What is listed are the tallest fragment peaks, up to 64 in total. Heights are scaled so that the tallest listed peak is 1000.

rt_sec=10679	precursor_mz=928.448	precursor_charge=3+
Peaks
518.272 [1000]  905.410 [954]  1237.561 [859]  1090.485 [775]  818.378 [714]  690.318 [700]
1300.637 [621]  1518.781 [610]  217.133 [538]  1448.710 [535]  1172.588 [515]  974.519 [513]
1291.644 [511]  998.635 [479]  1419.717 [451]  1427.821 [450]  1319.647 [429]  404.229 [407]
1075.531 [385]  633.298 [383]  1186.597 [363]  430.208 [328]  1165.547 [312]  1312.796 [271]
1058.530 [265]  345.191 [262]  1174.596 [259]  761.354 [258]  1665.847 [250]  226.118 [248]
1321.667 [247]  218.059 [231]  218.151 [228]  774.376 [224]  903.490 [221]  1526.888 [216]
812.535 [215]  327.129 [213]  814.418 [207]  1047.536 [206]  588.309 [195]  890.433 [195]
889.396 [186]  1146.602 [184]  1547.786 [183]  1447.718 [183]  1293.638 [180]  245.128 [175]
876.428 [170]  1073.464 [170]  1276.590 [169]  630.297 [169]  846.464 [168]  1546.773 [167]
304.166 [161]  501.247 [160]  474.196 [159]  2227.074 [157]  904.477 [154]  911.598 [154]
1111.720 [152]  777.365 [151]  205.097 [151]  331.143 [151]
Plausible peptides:
* AGPFGQLFRPDNFVFGQSGAGN(deam)NWAK [95%]
Elemental formula: C128H179N35O36
Explained intensity: 56%
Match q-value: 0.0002
Measured neutral mass: 2782.322 Da
Order taken from the database: A1-P3, F4-G5, Q6-R9, P10-D11, G16-Q17, A25-K26
Peak annotations:
205.097  internal-FG
217.133  internal-PF-CO
218.151  y2
226.118  b3
245.128  internal-PF
304.166  internal-VFG
327.129  internal-PDN
404.229  y3
430.208  b5
474.196  internal-PDNF
501.247  y4-NH3
518.272  y4
633.298  y5
690.318  y6
761.354  y7
818.378  y8
905.410  y9
974.519  b9
1073.464  y11-NH3
1090.485  y11
1186.597  b11
1237.561  y12
1300.637  b12
1419.717  a13
1447.718  b13
1518.781  a14
1546.773  b14
1547.786  b14 M+1

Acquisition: The sample was obtained from Schistosoma mansoni. Sample conditions: material: male posterior third (back end); time: adult, 45 days after mouse infection; sex: male. Protease: trypsin.